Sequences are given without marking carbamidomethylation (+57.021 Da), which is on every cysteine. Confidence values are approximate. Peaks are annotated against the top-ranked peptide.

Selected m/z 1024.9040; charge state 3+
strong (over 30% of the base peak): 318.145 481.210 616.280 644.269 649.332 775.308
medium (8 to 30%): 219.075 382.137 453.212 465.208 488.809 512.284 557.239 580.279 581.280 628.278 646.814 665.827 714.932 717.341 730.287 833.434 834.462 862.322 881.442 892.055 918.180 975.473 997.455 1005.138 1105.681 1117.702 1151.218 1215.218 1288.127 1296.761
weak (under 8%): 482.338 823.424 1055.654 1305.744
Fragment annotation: none
Peptide: no peptide assigned

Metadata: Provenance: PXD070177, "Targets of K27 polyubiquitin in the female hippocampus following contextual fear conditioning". Sampled organism(s): Rattus norvegicus. Conditions of this sample: strain: Sprague-Dawley; material: dorsal hippocampus CA1; extract: K27 polyubiquitin immunoprecipitation; sex: female. The sample was digested using trypsin. Instrument used: Bruker Daltonics timsTOF series.